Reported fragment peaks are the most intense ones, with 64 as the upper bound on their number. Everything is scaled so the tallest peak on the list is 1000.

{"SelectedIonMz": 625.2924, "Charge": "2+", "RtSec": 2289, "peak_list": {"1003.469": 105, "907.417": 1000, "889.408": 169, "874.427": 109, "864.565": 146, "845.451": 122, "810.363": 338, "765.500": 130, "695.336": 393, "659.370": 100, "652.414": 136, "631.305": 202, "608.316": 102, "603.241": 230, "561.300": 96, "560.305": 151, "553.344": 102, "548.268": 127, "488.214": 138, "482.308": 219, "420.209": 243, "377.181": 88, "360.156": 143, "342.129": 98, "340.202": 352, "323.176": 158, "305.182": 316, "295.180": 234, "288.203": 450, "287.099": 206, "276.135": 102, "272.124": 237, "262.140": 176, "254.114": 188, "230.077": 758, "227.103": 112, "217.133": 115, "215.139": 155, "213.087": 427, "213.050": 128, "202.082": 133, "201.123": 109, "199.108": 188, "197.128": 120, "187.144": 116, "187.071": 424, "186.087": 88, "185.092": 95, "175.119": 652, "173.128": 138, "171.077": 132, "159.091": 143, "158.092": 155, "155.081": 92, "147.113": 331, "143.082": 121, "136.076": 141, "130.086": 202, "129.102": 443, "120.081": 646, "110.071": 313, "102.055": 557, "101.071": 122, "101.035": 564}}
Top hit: [Carbamyl]-GELPDFQDGTK
Confidence: 99%
PTMs: carbamylation on the N-terminus | Calculated monoisotopic mass: 1248.5622 Da | Matched intensity: 47% | Source protein: AH receptor-interacting protein (AIP, O00170) | Protein positions: 23-33 | Organism: Homo sapiens | Residues the ladder does not order: G9-T10
Labelled peaks:
907.417  y8
230.077  b2
120.081  imm. F
101.035  b1
102.055  imm. E
129.102  y1-H2O
695.336  y6
810.363  y7
147.113  y1
305.182  y3
420.209  y4
603.241  internal-PDFQD
130.086  y1-NH3
889.408  y8-H2O
360.156  internal-PDF
488.214  internal-PDFQ
202.082  a2
548.268  y5
101.071  imm. Q
1003.469  y9-NH3

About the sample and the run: The material is from Homo sapiens. Recorded for this sample: clinical group: histologically normal; time: adult; material: CD4+ T cells; extract: basic reversed-phase peptide fractionation; method: basic reversed-phase fractionation, LTQ Orbitrap Velos; fraction: 24. Protease for the digest: trypsin. Dissociation method: HCD.